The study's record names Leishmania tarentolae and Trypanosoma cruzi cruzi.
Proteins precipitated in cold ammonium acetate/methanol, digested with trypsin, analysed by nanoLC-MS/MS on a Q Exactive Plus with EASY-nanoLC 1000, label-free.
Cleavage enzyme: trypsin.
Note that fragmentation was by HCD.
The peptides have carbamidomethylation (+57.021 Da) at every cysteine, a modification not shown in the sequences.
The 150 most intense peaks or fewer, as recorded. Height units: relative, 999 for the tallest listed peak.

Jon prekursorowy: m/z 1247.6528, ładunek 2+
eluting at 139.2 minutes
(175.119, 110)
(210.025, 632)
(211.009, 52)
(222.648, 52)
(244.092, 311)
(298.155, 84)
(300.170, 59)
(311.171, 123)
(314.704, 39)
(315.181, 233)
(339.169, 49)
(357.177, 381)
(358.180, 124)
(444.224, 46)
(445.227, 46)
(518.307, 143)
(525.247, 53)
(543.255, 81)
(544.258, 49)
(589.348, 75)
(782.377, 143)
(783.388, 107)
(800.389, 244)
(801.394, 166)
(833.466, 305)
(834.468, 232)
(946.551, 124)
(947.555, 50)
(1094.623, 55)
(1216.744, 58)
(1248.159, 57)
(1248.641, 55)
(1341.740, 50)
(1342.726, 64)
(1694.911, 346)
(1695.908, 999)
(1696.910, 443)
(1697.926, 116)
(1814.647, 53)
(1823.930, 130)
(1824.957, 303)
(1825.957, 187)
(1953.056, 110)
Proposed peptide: ENIWKEPQQTFFLPFAPFVR, 99%
Mods: none
Molecular formula: C122H172N28O29
Explained intensity: 51%
Bonds covered: 11 of 19
Organism: Leishmania tarentolae
Precursor neutral mass: 2493.291 Da
Order not fixed by the main ion series: E1-N2, P7-Q9, T10-F12, P14-F15, P17-V19
Peak identities:
mz,ion
175.119,y1
244.092,b2
300.170,int IW
315.181,int WK
339.169,b3-H2O
357.177,b3
358.180,b3 isotope
444.224,int WKE
518.307,y4
525.247,b4-H2O
543.255,b4
544.258,b4 isotope
589.348,y5
782.377,b6-H2O
783.388,b6-H2O isotope
800.389,b6
801.394,b6 isotope
833.466,y7
834.468,y7 isotope
946.551,y8
947.555,y8 isotope
1341.740,y11
1694.911,y14
1823.930,y15